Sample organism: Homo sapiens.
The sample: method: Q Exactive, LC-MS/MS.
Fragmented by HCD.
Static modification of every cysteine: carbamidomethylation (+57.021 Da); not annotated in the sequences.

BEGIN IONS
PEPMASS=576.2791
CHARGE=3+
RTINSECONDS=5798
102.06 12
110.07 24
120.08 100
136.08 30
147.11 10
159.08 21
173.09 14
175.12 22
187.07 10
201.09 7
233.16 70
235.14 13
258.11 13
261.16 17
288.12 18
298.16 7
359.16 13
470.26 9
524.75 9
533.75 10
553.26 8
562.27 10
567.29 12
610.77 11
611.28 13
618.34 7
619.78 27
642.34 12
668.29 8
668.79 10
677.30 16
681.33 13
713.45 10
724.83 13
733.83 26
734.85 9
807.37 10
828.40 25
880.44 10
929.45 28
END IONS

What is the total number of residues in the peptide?
Residue count: 14.

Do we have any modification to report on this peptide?
No, none to report.

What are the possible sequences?
LFLDDGHTFNYQTR
Conf.: 0.99

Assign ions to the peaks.
H immonium = 110.07; F immonium = 120.08; Y immonium = 136.08; y1 = 175.12; a2 = 233.16; b2 = 261.16; y8-H2O(2+) = 524.75; y8(2+) = 533.75; y9-H2O(2+) = 553.26; y9(2+) = 562.27; y4 = 567.29; y10-H2O(2+) = 610.77; y10-NH3(2+) = 611.28; y10(2+) = 619.78; y11-H2O(2+) = 668.29; y11-NH3(2+) = 668.79; y11(2+) = 677.30; y5 = 681.33; y12-H2O(2+) = 724.83; y12(2+) = 733.83; y13(2+) = 807.37; y6 = 828.40; y7 = 929.45

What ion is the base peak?
At m/z 120.08: F immonium, corresponding to the immonium ion of phenylalanine.

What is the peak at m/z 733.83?
The identity of the m/z 733.83 peak is y12(2+): the last 12 residues (LDDGHTFNYQTR), charge 2+.

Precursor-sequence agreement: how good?
We calculate m/z 576.2776, so the error is +2.5 ppm.